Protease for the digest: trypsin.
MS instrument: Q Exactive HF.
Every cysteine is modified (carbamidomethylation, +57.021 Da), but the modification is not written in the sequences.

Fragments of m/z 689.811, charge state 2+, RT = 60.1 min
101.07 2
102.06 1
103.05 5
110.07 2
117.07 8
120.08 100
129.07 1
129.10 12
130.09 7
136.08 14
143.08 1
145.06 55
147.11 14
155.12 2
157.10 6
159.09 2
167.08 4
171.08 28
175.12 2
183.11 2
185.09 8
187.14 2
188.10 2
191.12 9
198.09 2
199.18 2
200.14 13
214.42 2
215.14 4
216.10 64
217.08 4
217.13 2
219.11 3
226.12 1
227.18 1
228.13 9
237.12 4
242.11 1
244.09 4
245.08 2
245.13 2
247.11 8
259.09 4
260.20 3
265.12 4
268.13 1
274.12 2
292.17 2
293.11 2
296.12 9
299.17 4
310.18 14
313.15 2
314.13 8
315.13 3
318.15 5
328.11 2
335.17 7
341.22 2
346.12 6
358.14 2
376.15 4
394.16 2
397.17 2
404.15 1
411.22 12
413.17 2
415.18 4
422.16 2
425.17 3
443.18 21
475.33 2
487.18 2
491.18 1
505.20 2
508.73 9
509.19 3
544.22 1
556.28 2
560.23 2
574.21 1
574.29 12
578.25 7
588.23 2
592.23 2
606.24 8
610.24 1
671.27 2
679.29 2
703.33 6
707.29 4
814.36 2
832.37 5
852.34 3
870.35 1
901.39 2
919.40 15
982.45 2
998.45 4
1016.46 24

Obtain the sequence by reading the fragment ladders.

The precursor sits at m/z 689.811 with charge 2+, so the neutral mass is 1377.607 Da.

Start at 19.018 (water plus a proton) and follow the y series from the C-terminus:
y1 147.11: +128.09 = K
y2 310.18: +163.07 = Y
y3 411.22: +101.04 = T
y4 574.29: +163.07 = Y
y5 703.33: +129.04 = E
y6 832.37: +129.04 = E
y7 919.40: +87.03 = S
y8 1016.46: +97.06 = P
Whole peptide (MH+) minus the last y ion: 362.15 = a gap, not read here

b ladder, read from the N-terminal end, beginning with a proton (1.007):
b2 145.06: +144.05 = a gap (could be G + S, in either order)
b3 216.10: +71.04 = A

Across the two ladders, b 216.10 to the complement of y 1016.46: 147.06 = F

Combined: [gap 144.05]AFPSEEYTYK. These steps give only the mass of each gap.

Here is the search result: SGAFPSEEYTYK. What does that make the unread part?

Gap 144.05 -> SG (144.053)
Whole peptide: calculated 1377.609 Da, measured 1377.607.

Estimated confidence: secure, 99%
Peak annotations:
147.11	y1
310.18	y2
411.22	y3
574.29	y4
703.33	y5
832.37	y6
919.40	y7
1016.46	y8
508.73	y8^2
145.06	b2
216.10	b3
129.10	y1-H2O
130.09	y1-NH3
292.17	y2-H2O
556.28	y4-H2O
814.36	y6-H2O
901.39	y7-H2O
998.45	y8-H2O
198.09	b3-H2O
117.07	a2
188.10	a3
101.07	int GA-CO
129.07	int GA
157.10	int PS-CO
167.08	int PS-H2O
185.09	int PS
191.12	int AF-CO
217.08	int SE
217.13	int FP-CO
219.11	int AF
237.12	int YT-CO
245.13	int FP
247.11	int YT-H2O
259.09	int EE
265.12	int YT
293.11	int EY
296.12	int PSE-H2O
314.13	int PSE
328.11	int SEE-H2O
346.12	int SEE
376.15	int EYT-H2O
394.16	int EYT
404.15	int EEY-H2O
422.16	int EEY
443.18	int PSEE
509.19	int SEEY
606.24	int PSEEY
707.29	int PSEEYT
102.06	immonium E
120.08	immonium F
136.08	immonium Y